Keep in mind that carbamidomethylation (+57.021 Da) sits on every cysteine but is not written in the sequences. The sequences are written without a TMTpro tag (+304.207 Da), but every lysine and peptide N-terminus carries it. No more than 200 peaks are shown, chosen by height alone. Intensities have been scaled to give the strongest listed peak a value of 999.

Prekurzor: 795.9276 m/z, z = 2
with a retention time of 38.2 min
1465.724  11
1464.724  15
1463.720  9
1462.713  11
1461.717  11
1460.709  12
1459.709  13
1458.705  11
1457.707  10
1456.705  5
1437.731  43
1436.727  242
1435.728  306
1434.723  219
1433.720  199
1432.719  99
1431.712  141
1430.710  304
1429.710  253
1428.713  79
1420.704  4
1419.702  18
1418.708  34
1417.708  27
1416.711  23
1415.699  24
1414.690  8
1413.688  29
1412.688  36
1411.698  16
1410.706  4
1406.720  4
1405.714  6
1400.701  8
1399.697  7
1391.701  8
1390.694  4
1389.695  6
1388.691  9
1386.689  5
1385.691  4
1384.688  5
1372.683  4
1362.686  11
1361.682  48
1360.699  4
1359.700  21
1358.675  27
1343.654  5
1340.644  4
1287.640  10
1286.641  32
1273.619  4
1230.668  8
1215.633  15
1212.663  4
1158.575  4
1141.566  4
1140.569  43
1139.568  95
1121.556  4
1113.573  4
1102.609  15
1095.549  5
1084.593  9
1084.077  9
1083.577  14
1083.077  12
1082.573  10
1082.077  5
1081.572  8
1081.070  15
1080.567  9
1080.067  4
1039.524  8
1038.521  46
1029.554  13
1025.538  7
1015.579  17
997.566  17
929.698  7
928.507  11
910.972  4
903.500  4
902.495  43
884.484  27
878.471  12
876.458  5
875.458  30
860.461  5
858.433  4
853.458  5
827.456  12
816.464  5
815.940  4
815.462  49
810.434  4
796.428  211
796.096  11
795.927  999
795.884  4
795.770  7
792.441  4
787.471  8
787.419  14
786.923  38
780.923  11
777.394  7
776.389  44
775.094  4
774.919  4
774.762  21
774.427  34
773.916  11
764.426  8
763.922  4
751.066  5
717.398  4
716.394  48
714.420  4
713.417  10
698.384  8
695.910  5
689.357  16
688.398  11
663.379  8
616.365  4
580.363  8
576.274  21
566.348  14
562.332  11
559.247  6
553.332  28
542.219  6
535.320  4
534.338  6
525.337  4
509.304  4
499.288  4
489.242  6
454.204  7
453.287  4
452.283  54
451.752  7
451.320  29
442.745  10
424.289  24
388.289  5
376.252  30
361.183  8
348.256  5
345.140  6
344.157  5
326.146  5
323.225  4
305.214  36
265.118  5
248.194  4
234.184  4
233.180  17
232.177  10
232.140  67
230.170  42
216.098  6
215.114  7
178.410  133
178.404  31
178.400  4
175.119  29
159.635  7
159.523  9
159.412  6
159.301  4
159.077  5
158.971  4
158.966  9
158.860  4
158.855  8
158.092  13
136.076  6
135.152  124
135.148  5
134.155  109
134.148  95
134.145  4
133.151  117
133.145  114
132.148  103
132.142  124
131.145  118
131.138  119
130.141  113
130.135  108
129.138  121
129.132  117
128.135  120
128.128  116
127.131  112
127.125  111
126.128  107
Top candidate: FTYVSLSQEGR
Confidence in the match: almost certain
Mods: only the fixed ones; Elemental formula: C65[13C]7H112N16[15N]2O22; Theoretical neutral mass: 1589.8374 Da; Error: +2.0 ppm; Protein: Cytosolic acyl coenzyme A thioester hydrolase (ACOT7, O00154); Organism: Homo sapiens; Residues whose order the peaks leave open: none
Interpreted peaks: reporter ion = 126.128, reporter ion = 127.125, reporter ion = 127.131, reporter ion = 128.128, reporter ion = 128.135, reporter ion = 129.132, reporter ion = 129.138, reporter ion = 130.135, reporter ion = 130.141, reporter ion = 131.138, reporter ion = 131.145, reporter ion = 132.142, reporter ion = 132.148, reporter ion = 133.145, reporter ion = 133.151, reporter ion = 134.145, reporter ion = 134.148, reporter ion = 134.155, reporter ion = 135.148, reporter ion = 135.152, imm Y = 136.076, y(1)-NH3 = 158.092, y(1) = 175.119, y(2)-NH3 = 215.114, y(2) = 232.140, intact tag = 305.214, y(3)-NH3 = 344.157, internal-SQE = 345.140, y(3) = 361.183, a(1) = 424.289, b(1) = 452.283, b(1) isotope = 453.287, y(4) = 489.242, a(2) = 525.337, b(2)-H2O = 535.320, b(2) = 553.332, y(5)-NH3 = 559.247, y(5) = 576.274, a(3) = 688.398, y(6) = 689.357, b(3)-H2O = 698.384, b(3) = 716.394, b(3) isotope = 717.398, y(7) = 776.389, y(7) isotope = 777.394, prec-H2O^2 = 786.923, prec-H2O^2 isotope = 787.419, a(4) = 787.471, prec^2 = 795.927, prec^2 isotope = 796.428, b(4) = 815.462, b(4) isotope = 816.464, y(8)-NH3 = 858.433, y(8) = 875.458, y(8) isotope = 876.458, b(5)-H2O = 884.484, b(5) = 902.495, b(5) isotope = 903.500, b(6)-H2O = 997.566, b(6) = 1015.579, y(9) = 1038.521, y(9) isotope = 1039.524, b(7) = 1102.609, y(10)-H2O = 1121.556, y(10) = 1139.568, y(10) isotope = 1140.569, y(10) 2nd isotope = 1141.566, b(8)-H2O = 1212.663, b(8) = 1230.668, b(9) = 1359.700, b(9) isotope = 1360.699, b(10)-NH3 = 1399.697, b(10)-NH3 isotope = 1400.701

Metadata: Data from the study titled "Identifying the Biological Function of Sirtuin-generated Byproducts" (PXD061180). In terms of species, the sample is from Homo sapiens. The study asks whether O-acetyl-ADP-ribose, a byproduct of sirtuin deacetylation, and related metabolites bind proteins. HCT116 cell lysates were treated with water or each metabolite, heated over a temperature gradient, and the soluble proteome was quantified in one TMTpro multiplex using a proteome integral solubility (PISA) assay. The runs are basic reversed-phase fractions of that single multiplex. Conditions of this sample: strain: HCT116; material: cell lysate; extract: soluble fraction after 48-58 °C heat gradient; multiplexed treatments: water control, O-acetyl-ADP-ribose, ADP-ribose, nicotinamide, NAD, AMP (1 mM each). Digestion: trypsin. MS instrument: Orbitrap Fusion Lumos | fragmentation: HCD.